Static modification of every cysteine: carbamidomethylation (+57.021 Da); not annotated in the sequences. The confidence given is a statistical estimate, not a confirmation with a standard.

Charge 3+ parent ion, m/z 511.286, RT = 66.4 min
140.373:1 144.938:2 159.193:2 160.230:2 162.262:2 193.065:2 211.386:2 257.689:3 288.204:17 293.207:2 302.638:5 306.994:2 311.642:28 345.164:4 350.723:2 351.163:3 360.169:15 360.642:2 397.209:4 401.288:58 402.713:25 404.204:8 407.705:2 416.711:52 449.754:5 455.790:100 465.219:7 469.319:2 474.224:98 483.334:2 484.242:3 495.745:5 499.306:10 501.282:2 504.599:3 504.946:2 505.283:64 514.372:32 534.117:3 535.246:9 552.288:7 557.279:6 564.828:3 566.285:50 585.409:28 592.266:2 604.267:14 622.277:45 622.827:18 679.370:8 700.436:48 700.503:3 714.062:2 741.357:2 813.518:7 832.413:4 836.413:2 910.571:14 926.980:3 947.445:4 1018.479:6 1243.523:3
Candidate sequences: {"HIH(ox)MSPLDALILR": "doubtful", "HIHM(ox)SPLDALILR": "doubtful", "H(ox)IHMSPLDALILR": "doubtful"}
Measured neutral mass: 1530.836 Da
Identified fragments for the leading candidate: 455.79 [y8++], 474.22 [b8++], 505.28 [precursor-H2O+++], 401.29 [y3], 416.71 [b7++], 566.29 [b10++], 700.44 [y6], 622.28 [b5], 514.37 [y4], 311.64 [b5++], 585.41 [y5], 622.83 [b11++], 288.20 [y2], 360.17 [b6++], 604.27 [b5-H2O], 910.57 [y8], 499.31 [y9++], 535.25 [b4], 404.20 [b3], 679.37 [b12++], 465.22 [b8-H2O++], 813.52 [y7], 1018.48 [b9], 557.28 [b10-H2O++], 302.64 [b5-H2O++], 397.21 [int. PLDA], 832.41 [b7], 947.45 [b8], 257.69 [y4++], 564.83 [y10++], 351.16 [b6-H2O++], 293.21 [y5++], 407.71 [b7-H2O++], 350.72 [y6++]

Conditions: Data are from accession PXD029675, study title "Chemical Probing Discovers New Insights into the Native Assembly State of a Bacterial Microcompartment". This sample is of Salmonella enterica subsp. enterica serovar Typhimurium str. LT2 origin. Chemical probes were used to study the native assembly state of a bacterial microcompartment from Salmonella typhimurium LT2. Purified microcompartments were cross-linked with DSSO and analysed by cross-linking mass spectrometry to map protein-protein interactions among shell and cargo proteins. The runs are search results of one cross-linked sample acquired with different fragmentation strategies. Sample conditions: strain: LT2; treatment: DSSO cross-linker. Enzyme: trypsin. Fragmentation: CID; instrument: Orbitrap Fusion Lumos.